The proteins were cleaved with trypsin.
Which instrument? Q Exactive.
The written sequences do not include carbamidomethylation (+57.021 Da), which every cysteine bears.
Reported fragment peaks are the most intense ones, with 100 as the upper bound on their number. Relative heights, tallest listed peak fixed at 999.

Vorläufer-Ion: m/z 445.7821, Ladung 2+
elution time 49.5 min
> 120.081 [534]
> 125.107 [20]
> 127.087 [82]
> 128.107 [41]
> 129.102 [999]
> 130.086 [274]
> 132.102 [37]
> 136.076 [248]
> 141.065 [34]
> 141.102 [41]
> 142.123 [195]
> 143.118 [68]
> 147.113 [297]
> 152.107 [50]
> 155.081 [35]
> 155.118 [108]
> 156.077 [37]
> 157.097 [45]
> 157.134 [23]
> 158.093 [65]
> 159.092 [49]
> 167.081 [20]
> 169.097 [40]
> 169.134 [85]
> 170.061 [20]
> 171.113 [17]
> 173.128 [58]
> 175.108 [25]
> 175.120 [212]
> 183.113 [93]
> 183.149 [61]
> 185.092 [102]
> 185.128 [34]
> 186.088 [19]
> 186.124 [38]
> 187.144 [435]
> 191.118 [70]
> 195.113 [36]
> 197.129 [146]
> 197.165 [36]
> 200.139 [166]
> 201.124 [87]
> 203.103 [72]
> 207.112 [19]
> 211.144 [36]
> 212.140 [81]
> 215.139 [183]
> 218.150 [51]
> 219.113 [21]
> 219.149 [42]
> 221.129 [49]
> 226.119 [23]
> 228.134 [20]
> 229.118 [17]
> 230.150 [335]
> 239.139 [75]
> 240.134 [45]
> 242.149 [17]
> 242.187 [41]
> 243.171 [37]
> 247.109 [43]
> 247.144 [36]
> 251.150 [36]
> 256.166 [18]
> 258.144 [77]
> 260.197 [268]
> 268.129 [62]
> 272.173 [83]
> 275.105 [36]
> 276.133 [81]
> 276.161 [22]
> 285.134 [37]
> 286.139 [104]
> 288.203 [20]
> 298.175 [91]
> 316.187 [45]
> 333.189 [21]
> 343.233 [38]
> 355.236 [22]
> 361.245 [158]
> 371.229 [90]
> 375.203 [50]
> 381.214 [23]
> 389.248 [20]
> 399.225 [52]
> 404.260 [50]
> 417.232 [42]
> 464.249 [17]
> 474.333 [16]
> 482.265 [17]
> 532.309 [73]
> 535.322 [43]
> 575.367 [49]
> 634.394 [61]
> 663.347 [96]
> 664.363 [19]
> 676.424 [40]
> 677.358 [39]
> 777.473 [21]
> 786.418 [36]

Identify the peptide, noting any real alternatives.
1. ITTTITKL - 99%

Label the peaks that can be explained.
132.102 y1, 260.197 y2, 361.245 y3, 474.333 y4, 676.424 y6, 777.473 y7, 215.139 b2, 316.187 b3, 417.232 b4, 242.187 y2-H2O, 243.171 y2-NH3, 343.233 y3-H2O, 197.129 b2-H2O, 298.175 b3-H2O, 399.225 b4-H2O, 371.229 b7-H2O 2+, 187.144 a2